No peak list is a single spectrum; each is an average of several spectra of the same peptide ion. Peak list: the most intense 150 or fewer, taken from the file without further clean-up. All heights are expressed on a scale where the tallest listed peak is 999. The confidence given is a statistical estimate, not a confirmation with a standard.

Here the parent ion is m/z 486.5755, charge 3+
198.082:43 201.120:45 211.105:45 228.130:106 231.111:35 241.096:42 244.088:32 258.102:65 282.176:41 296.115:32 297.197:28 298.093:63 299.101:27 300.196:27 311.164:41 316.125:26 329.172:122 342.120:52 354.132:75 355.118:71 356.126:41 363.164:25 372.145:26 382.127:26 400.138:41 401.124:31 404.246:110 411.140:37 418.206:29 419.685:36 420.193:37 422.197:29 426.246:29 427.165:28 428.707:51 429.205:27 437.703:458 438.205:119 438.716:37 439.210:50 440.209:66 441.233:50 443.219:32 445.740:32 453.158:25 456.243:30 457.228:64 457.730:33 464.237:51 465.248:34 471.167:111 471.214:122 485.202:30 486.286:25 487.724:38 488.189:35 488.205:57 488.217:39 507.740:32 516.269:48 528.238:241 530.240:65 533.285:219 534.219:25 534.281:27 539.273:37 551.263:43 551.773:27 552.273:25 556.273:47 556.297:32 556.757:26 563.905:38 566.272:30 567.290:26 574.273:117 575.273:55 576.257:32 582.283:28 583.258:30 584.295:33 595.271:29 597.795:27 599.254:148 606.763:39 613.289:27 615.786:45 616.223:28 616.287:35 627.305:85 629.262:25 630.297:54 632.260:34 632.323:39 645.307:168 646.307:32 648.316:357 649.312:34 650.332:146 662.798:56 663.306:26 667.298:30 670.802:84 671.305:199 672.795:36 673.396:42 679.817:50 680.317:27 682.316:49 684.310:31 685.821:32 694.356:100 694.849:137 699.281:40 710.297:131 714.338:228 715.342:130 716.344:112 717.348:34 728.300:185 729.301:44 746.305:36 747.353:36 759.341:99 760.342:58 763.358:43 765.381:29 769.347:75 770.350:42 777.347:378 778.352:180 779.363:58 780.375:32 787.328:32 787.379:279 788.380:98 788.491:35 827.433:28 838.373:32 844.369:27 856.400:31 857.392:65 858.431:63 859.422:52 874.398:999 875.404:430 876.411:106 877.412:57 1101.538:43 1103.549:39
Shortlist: {"VQEGGLPEDEKEK": "99%"}
Calculated monoisotopic mass: 1456.7046 Da
Share of listed intensity explained: 52%
Order not fixed by the main ion series: K11-K13
Identified fragments: 404.246 y3 +KEK, 533.285 y4 +E, 648.316 y5 +D, 777.347 y6 +E, 874.398 y7 +P, 437.703 y7 2+, 1101.538 y10 +GGL, 551.263 y10 2+, 615.786 y11 2+ +E, 679.817 y12 2+ +Q, 228.130 b2 +VQ, 471.214 b5 +EGG, 584.295 b6 +L, 516.269 y4-NH3, 630.297 y5-H2O, 759.341 y6-H2O, 856.400 y7-H2O, 857.392 y7-NH3, 428.707 y7-H2O 2+, 670.802 y12-H2O 2+, 671.305 y12-NH3 2+, 211.105 b2-NH3, 566.272 b6-H2O, 583.258 b11-NH3 2+, 329.172 a3, 443.219 a5, 556.297 a6, 244.088 int. EGG, 258.102 int. QE, 342.120 int. PED, 372.145 int. QEGG, 471.167 int. PEDE, 599.254 int. PEDEK, 728.300 int. PEDEKE, 429.205 y7-H2O 2+ iso1, 438.205 y7 2+ iso1, 534.281 y4 iso1, 551.773 y10 2+ iso1, 552.273 y10 2+ iso2, 616.287 y11 2+ iso1, 649.312 y5 iso1, 680.317 y12 2+ iso1, 729.301 int. PEDEKE iso1, 760.342 y6-H2O iso1, 778.352 y6 iso1, 779.363 y6 iso2, 780.375 y6 iso3, 875.404 y7 iso1, 876.411 y7 iso2, 877.412 y7 iso3

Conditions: The sample analysed here came from Zea mays. The method of fragmentation was CID.